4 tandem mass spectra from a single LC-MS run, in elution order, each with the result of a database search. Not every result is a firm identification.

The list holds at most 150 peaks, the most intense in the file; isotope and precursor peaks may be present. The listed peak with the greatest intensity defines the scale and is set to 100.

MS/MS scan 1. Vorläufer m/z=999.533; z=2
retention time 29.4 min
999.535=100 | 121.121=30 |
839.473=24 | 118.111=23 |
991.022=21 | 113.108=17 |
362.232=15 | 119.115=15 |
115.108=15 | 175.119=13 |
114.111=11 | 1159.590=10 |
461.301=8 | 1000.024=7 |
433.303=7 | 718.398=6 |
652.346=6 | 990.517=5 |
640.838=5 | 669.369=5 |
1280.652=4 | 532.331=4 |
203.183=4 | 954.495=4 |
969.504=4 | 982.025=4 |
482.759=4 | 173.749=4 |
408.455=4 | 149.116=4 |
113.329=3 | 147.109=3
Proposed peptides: {"(+304.21)-GVAGEP(+15.99)GRDGLP(+15.99)GGPGLR": "20%", "(+304.21)-GVAGEP(+15.99)GRDGLPGGP(+15.99)GLR": "20%"}
Peak identities (first sequence):
  113.108 reporter
  114.111 reporter
  115.108 reporter
  118.111 reporter
  119.115 reporter
  121.121 reporter
  175.119 y1+
  362.232 b1+
  433.303 a2+
  461.301 b2+
  532.331 b3+
  640.838 y13++
  652.346 y7-NH3+
  669.369 y7+
  718.398 b5+
  839.473 y9+
  954.495 y10+
  990.517 prec-H2O++
  991.022 prec-NH3++
  999.535 prec++
  1159.590 b9+
  1280.652 y13+

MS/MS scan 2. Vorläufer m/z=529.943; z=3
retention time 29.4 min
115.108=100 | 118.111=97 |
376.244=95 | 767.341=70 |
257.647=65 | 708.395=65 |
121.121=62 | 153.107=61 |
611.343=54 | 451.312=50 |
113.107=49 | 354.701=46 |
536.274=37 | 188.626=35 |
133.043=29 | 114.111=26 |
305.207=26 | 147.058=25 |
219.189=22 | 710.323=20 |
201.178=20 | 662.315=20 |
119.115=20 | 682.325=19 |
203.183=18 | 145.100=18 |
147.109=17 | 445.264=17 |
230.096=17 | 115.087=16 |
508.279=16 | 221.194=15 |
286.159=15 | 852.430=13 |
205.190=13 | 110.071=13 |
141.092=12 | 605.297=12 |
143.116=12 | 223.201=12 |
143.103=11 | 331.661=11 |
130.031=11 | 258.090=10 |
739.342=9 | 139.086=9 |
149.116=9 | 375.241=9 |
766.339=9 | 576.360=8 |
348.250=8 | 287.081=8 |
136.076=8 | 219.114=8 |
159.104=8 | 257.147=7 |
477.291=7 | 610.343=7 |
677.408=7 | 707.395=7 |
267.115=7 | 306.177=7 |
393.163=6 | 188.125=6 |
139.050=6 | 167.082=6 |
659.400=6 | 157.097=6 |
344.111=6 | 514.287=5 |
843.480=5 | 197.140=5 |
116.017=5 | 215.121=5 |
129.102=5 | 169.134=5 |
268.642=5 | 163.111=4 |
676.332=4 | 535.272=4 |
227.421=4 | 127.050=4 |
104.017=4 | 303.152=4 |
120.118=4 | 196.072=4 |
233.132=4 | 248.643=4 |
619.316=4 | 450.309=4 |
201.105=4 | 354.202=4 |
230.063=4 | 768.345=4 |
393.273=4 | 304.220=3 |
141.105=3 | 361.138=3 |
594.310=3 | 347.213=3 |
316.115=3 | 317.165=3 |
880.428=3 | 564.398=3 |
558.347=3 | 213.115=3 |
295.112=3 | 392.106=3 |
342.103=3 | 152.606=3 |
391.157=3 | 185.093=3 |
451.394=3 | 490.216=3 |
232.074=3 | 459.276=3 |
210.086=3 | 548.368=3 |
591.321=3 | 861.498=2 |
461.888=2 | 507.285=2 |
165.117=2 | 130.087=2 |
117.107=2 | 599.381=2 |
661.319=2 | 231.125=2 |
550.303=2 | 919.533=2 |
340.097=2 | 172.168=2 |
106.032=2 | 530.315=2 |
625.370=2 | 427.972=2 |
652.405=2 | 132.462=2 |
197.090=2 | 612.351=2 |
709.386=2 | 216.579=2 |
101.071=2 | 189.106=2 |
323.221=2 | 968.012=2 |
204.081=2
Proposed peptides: {"(+304.21)-AC(+57.02)C(+71.04)GIPC(+57.02)K(+304.21)": "90%"}
Peak identities:
  113.107 reporter
  114.111 reporter
  115.108 reporter
  117.107 reporter
  118.111 reporter
  119.115 reporter
  120.118 reporter
  121.121 reporter
  133.043 C(cam) immonium
  305.207 intact tag
  306.177 y2++
  348.250 a1+
  354.701 y3++
  376.244 b1+
  451.312 y1+
  508.279 a2+
  536.274 b2+
  594.310 y2-NH3+
  611.343 y2+
  612.351 y2+ 13C
  682.325 a3+
  708.395 y3+
  710.323 b3+
  739.342 a4+
  767.341 b4+
  768.345 b4+ 13C
  852.430 a5+
  880.428 b5+

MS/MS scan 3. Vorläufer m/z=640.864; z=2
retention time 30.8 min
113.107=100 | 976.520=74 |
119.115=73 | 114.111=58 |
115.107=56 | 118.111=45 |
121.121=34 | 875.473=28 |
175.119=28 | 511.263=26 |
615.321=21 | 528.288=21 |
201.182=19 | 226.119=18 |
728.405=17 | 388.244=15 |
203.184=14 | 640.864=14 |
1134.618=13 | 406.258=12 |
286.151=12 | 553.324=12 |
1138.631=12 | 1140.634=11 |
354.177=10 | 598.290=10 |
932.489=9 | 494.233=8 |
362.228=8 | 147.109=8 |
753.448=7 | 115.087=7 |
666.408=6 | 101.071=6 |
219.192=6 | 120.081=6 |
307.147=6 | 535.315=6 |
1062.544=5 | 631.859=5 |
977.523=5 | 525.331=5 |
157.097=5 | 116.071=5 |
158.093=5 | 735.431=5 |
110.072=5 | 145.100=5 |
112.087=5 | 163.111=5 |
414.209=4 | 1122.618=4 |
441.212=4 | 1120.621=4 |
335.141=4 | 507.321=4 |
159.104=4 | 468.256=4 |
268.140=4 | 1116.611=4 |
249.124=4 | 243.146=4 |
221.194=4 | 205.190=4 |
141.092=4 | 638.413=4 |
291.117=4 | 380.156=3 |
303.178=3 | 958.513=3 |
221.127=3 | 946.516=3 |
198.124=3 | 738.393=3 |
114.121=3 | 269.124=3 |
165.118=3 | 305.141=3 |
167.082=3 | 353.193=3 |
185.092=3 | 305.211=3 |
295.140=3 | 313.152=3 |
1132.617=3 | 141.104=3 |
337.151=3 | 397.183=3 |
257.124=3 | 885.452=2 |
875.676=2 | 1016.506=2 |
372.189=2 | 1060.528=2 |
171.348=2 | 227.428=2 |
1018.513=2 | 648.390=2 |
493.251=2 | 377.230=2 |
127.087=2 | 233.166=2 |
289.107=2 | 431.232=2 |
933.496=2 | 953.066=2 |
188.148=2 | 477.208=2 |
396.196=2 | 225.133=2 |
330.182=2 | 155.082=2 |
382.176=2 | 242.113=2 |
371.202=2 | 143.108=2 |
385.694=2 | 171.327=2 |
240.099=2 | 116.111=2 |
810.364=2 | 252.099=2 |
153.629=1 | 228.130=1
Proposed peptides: {"(+304.21)-TFISPQQR": "99%"}
Peak identities:
  101.071 Q immonium
  112.087 R-NH3 immonium
  113.107 reporter
  114.111 reporter
  114.121 reporter
  115.107 reporter
  116.111 reporter
  118.111 reporter
  119.115 reporter
  121.121 reporter
  158.093 y1-NH3+
  175.119 y1+
  286.151 y2-NH3+
  295.140 internal SPQ-H2O
  303.178 y2+
  305.211 intact tag
  313.152 internal SPQ
  354.177 internal PQQ
  406.258 b1+
  414.209 y3-NH3+
  431.232 y3+
  441.212 internal SPQQ
  511.263 y4-NH3+
  525.331 a2+
  528.288 y4+
  535.315 b2-H2O+
  553.324 b2+
  598.290 y5-NH3+
  615.321 y5+
  631.859 prec-H2O++
  638.413 a3+
  640.864 prec++
  648.390 b3-H2O+
  666.408 b3+
  728.405 y6+
  735.431 b4-H2O+
  753.448 b4+
  875.473 y7+

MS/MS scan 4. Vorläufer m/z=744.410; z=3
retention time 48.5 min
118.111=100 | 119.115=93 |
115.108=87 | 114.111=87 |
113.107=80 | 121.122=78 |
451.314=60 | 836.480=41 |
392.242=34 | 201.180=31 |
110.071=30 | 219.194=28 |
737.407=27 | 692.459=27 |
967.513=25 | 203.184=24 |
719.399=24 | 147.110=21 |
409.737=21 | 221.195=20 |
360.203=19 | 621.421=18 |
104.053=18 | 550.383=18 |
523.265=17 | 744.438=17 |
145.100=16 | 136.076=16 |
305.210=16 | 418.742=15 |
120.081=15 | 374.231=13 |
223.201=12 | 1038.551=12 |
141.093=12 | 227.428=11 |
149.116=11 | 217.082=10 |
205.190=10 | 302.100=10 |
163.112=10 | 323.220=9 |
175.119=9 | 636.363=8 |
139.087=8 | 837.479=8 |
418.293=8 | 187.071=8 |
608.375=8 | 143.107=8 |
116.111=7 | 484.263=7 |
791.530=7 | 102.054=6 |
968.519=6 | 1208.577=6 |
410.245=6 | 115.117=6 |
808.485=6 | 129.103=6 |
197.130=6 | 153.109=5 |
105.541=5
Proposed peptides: {"(+304.21)-SPFTVMATDGEVAAVK(+304.21)": "99%"}
Peak identities:
  102.054 E immonium
  104.053 M immonium
  113.107 reporter
  114.111 reporter
  115.108 reporter
  115.117 reporter
  116.111 reporter
  118.111 reporter
  119.115 reporter
  121.122 reporter
  187.071 internal GE
  217.082 internal TD
  305.210 intact tag
  392.242 b1+
  451.314 y1+
  550.383 y2+
  608.375 a3+
  621.421 y3+
  636.363 b3+
  692.459 y4+
  719.399 b4-H2O+
  737.407 b4+
  791.530 y5+
  808.485 a5+
  836.480 b5+
  837.479 b5+ 13C
  967.513 b6+
  968.519 b6+ 13C
  1038.551 b7+

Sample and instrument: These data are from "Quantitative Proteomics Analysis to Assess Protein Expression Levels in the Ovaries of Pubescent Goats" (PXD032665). Source species: Capra hircus. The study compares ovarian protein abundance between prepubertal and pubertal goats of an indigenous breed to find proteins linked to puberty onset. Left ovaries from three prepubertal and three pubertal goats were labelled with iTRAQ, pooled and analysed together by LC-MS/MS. Experimental condition: strain: Anhui white goat; material: ovary; itraq mix: prepubertal and pubertal ovaries. For digestion, trypsin was used. The experiment used Q Exactive HF as its mass spectrometer.